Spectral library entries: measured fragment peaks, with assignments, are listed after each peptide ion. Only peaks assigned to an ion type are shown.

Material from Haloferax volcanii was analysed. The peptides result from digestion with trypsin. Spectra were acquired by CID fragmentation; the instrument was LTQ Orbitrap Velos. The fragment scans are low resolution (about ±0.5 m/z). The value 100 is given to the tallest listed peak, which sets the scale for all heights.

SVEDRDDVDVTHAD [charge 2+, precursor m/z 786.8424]
443.5 46 y4
571.9 19 y10 2+
657.4 33 y6
685.0 84 b12 2+ or y12-H2O 2+
702.4 19 b6
720.4 62 b13 2+
800.5 20 b7-NH3
817.5 32 b7
818.4 15 b7 iso1
899.5 15 b8-NH3
1031.6 100 b9
1032.7 67 b9 iso1
1130.7 29 b10
1231.7 49 b11
1232.7 32 b11 iso1
Est. probability: 99%

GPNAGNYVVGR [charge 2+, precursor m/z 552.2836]
175.1 12 y1
232.1 27 y2
331.3 20 y3
340.2 17 b4
430.3 18 y4
475.5 26 y9 2+
593.4 42 y5
707.4 30 y6
764.5 100 y7
765.6 25 y7 iso1
835.6 47 y8
836.5 13 y8 iso1
855.4 14 b9-NH3
Est. probability: 99%